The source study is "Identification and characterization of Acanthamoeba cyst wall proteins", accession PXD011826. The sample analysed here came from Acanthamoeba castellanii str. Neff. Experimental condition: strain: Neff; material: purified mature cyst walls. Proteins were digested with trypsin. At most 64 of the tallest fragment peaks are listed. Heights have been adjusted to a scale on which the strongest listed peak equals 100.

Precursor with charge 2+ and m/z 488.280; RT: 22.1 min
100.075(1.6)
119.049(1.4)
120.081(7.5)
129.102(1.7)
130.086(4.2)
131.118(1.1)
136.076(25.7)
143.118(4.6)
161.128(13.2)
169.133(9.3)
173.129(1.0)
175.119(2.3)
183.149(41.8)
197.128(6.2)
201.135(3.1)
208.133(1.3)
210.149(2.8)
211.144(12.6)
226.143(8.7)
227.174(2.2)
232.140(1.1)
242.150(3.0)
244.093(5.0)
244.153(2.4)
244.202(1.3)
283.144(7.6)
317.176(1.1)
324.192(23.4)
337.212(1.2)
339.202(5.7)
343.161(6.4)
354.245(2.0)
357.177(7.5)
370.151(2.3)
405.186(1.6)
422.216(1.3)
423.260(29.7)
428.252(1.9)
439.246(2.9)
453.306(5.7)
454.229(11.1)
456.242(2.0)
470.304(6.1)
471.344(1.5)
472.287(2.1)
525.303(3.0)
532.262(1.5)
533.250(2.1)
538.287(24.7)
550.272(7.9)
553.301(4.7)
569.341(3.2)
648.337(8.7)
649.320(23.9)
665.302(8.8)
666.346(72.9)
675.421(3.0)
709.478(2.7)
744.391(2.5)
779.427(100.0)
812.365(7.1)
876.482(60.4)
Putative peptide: not identified
Measured neutral mass: 974.545 Da